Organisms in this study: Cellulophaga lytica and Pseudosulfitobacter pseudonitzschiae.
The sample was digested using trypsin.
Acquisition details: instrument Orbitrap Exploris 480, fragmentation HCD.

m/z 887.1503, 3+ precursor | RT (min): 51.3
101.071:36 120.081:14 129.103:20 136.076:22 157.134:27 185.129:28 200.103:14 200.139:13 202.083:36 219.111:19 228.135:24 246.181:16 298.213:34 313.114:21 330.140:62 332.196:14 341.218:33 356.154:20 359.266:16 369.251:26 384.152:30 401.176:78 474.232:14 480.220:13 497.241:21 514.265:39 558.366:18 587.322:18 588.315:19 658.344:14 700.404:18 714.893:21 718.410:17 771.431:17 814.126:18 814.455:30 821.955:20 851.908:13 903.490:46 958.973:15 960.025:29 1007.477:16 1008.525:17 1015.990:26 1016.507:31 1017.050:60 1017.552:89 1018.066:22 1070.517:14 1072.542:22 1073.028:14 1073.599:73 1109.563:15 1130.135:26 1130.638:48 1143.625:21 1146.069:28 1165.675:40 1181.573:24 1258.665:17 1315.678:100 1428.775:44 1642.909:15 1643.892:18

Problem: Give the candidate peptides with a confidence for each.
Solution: SNQALINLYTLIGDNDDKIAQLVK (confidence 99%)

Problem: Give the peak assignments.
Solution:
m/z 101.07: Q immonium
m/z 129.10: y1-H2O
m/z 136.08: Y immonium
m/z 157.13: int AL-CO
m/z 185.13: int AL
m/z 200.10: int QA
m/z 200.14: int IN-CO
m/z 202.08: b2
m/z 228.14: int IN
m/z 246.18: y2
m/z 298.21: int ALI
m/z 313.11: b3-NH3
m/z 330.14: b3
m/z 341.22: int LIN
m/z 359.27: y3
m/z 384.15: b4-NH3
m/z 401.18: b4
m/z 497.24: b5-NH3
m/z 514.27: b5
m/z 558.37: y5
m/z 658.34: y12²⁺
m/z 714.89: y13²⁺
m/z 771.43: y14²⁺
m/z 821.96: y15²⁺
m/z 903.49: y16²⁺
m/z 960.03: y17²⁺
m/z 1008.53: y18-NH3²⁺
m/z 1017.05: y18²⁺
m/z 1017.55: b9
m/z 1073.60: y19²⁺
m/z 1130.14: y20²⁺
m/z 1130.64: y20²⁺ M+1
m/z 1143.63: y10
m/z 1258.67: y11
m/z 1315.68: y12
m/z 1428.78: y13
m/z 1642.91: y15

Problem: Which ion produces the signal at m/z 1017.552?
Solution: That's b9 at m/z 1017.552, in other words the first 9 residues (SNQALINLY), charge 1+.

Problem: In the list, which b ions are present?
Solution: b2, b3, b4, b5 and b9.

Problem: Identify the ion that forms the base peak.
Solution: m/z 1315.678, ion y12, the last 12 residues (GDNDDKIAQLVK), charge 1+.

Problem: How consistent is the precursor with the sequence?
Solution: The calculated m/z is 887.1482, so the error is +2.3 ppm.